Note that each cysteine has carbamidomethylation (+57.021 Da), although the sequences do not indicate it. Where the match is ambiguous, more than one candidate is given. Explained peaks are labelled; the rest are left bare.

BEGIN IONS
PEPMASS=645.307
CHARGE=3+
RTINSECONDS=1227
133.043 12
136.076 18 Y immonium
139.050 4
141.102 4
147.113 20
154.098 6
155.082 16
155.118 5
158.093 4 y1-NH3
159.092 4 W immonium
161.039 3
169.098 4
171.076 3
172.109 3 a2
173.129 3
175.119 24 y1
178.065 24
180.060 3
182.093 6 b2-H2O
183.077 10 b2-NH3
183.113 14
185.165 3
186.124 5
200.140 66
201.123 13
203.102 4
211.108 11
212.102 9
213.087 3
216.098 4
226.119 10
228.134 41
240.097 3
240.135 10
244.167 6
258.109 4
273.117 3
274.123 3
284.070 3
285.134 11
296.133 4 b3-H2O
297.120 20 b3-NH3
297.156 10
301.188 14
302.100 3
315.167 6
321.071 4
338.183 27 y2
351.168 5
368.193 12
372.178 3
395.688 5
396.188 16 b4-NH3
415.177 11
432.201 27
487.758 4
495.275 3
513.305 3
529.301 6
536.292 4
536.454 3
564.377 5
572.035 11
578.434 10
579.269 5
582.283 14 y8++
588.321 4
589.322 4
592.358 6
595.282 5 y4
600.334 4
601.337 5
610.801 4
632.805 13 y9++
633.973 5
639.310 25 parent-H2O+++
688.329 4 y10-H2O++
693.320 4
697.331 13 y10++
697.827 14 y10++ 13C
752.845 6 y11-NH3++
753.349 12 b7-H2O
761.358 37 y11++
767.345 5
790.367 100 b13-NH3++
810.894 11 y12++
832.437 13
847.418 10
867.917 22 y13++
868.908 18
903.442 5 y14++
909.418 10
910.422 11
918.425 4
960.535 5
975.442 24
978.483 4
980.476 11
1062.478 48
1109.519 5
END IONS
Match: QANVQETPRWEQEYR
Est. probability: 90%
Modifications: none | Elemental formula: C83H124N26O28 | Theoretical neutral mass: 1932.9078 Da | Bonds covered: 10 of 14 | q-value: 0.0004 | Species: Mus musculus | Order not fixed by the main ion series: P8-E11, Q12-E13

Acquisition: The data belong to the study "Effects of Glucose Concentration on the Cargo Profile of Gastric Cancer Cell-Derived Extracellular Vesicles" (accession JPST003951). This one is from Mus musculus. The study asks how glucose availability shapes the cargo of extracellular vesicles released by gastric cancer cells. GAN-KP mouse gastric cancer cells were cultured in normal glucose, high glucose or long-term high glucose (a model of chronic diabetes), and EVs from the conditioned media were profiled by proteomics and transcriptomics. Sample details: strain: GAN-KP gastric cancer cells; material: extracellular vesicles from conditioned medium. Cleaved with trypsin. Acquisition was done on Q Exactive.